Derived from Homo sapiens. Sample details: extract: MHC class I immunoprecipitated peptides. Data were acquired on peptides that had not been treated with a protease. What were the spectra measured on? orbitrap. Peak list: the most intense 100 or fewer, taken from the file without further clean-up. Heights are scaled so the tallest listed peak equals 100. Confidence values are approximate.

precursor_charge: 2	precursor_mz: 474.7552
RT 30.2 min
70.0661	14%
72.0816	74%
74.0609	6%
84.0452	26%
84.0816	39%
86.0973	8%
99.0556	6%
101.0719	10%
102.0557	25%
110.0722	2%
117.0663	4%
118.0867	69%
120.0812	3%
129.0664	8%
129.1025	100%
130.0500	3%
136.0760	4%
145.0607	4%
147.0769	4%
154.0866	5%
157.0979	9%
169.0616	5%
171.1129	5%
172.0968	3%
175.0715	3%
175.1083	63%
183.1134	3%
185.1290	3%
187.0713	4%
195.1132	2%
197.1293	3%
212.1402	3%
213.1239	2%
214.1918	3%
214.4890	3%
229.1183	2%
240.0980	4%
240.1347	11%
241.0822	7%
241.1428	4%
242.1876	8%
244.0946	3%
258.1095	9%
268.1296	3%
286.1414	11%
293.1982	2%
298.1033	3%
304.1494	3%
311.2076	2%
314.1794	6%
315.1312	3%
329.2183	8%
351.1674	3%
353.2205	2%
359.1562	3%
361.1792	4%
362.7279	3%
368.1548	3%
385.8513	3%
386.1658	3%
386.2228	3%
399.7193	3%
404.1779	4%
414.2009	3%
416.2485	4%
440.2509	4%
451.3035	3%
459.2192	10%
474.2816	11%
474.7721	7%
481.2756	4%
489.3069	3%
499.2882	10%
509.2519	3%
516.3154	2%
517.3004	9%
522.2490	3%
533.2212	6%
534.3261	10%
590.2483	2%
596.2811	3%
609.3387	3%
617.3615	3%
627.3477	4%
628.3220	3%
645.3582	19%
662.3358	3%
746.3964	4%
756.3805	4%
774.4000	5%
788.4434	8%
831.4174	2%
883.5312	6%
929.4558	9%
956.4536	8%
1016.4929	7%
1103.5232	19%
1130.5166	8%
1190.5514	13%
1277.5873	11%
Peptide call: KLSSTQEGV
Match probability: 99%
Mods: none; Mass error: +3.7 ppm; Matched intensity: 51%; From protein: Proteasome adapter and scaffold protein ECM29 (ECPAS, Q5VYK3); Location: 46-54; Precursor neutral mass: 947.496 Da; Order not shown by the fragments: K1-L2
Peak labels:
72.0816,immonium V
74.0609,immonium T
84.0452,immonium E-18
84.0816,immonium K-17
86.0973,immonium L/I
101.0719,immonium Q
102.0557,immonium E
118.0867,y1
157.0979,y2-18
175.1083,y2
214.1918,a2
242.1876,b2
286.1414,y3-18
304.1494,y3
311.2076,b3-18
314.1794,b6-18^2
315.1312,QEG internal
329.2183,b3
359.1562,TQE internal
404.1779,SSTQ internal
414.2009,y4-18
416.2485,b4
489.3069,a5
499.2882,b5-18
517.3004,b5
617.3615,a6
627.3477,b6-18
628.3220,b6-17
645.3582,b6
756.3805,b7-18
774.4000,b7
831.4174,b8